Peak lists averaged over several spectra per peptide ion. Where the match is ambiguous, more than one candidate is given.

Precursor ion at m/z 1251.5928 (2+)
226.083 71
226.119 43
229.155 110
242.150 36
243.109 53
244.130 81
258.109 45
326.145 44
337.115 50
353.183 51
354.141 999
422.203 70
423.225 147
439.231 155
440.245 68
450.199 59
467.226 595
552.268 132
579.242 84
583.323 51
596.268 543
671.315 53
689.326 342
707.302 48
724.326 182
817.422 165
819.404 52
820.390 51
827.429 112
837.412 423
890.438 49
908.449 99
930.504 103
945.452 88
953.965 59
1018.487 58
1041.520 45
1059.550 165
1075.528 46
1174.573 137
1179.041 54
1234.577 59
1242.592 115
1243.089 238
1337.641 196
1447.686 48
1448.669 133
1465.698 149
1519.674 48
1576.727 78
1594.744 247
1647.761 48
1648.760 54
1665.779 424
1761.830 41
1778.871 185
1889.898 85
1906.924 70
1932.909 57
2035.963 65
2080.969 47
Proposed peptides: {"Q[Gln->pyro-Glu]NQLEQLAEQYDELKHEFEK": "99%"}
Mods: cyclisation to pyroglutamate on Q1
Monoisotopic mass: 2501.1710 Da
Organism: Escherichia coli
Peak labels:
b2	226.083
int QL	242.150
int NQ	243.109
int EQ	258.109
a3	326.145
b3-17	337.115
b3	354.141
y3	423.225
a4	439.231
b4-17	450.199
b4	467.226
y4	552.268
b5-17	579.242
b5	596.268
y5-18	671.315
y5	689.326
b6-17	707.302
b6	724.326
y6	817.422
b7-18	819.404
b7-17	820.390
b7	837.412
b8-18	890.438
b8	908.449
y7	930.504
y15-17^2	945.452
y15^2	953.965
y16^2	1018.487
y8	1059.550
y9	1174.573
precursor-18^2	1242.592
precursor-17^2	1243.089
y10	1337.641
y11-18	1447.686
y11-17	1448.669
y11	1465.698
y12-18	1576.727
y12	1594.744
y13-18	1647.761
y13-17	1648.760
y13	1665.779
y14-17	1761.830
y14	1778.871
y15-17	1889.898
y15	1906.924
b16-18	1932.909
y16	2035.963

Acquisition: Sample species: Escherichia coli. MS/MS fragmentation: HCD.